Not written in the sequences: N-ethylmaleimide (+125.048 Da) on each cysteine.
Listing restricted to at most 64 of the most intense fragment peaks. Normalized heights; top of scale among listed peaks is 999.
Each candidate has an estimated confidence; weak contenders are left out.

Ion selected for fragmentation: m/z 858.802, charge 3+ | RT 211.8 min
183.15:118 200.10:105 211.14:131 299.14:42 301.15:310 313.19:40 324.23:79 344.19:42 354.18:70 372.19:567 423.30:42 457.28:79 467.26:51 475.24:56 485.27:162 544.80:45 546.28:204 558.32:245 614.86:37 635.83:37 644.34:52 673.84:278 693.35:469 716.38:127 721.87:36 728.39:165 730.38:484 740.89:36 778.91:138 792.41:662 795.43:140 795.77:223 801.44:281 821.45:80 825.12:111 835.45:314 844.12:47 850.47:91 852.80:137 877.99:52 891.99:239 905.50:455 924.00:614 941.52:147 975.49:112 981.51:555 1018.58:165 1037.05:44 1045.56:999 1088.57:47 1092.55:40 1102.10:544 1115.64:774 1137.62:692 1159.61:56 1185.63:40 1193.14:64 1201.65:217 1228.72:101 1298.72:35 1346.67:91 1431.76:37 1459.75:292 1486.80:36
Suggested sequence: TAQAIKDFGREELPLIVFANWR
Confidence: 99%
Modifications: none
Molecular formula: C119H184N32O32
Bonds covered: 17 of 21
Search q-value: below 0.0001
Source protein: Acetyl-CoA carboxylase, isoform A (Acc, A1Z784)
Measured neutral mass: 2573.384 Da
Identified fragments:
* 1045.56 = y17++
* 1115.64 = y9
* 1137.62 = y19++
* 792.41 = y6
* 924.00 = y15++
* 372.19 = b4
* 981.51 = y16++
* 1102.10 = y18++
* 730.38 = b13++
* 693.35 = y5
* 905.50 = y7
* 835.45 = b15++
* 301.15 = b3
* 1459.75 = b13
* 801.44 = y20+++
* 673.84 = b12++
* 558.32 = y9++
* 891.99 = b16++
* 1201.65 = y20++
* 546.28 = y4
* 728.39 = b7
* 1018.58 = y8
* 485.27 = b5
* 941.52 = b17++
* 778.91 = b14++
* 852.80 = precursor-H2O+++
* 211.14 = internal LP
* 183.15 = internal LP-CO
* 825.12 = y21+++
* 200.10 = internal AQ
* 1228.72 = y10
* 850.47 = y14++
* 1346.67 = b12
* 457.28 = a5
* 324.23 = internal LPL
* 354.18 = b4-H2O
* 1193.14 = y20-NH3++
* 475.24 = y3
* 467.26 = b5-H2O
* 544.80 = b10++
* 1037.05 = y17-NH3++
* 423.30 = internal PLIV
* 344.19 = a4
* 313.19 = internal QAI
* 614.86 = y10++
* 1431.76 = a13
* 721.87 = b13-NH3++
* 1486.80 = y12

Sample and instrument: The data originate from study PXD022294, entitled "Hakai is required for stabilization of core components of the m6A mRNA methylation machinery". Origin (species): Drosophila melanogaster. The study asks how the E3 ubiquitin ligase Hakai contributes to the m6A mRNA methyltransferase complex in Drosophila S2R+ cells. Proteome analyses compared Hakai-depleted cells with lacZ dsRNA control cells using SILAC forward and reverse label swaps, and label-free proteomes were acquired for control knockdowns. Sample conditions: strain: S2R+; material: cells; genotype: control knockdown (lacZ dsRNA). Enzyme: trypsin. For these measurements the instrument was Q Exactive Plus and fragmentation was done by HCD.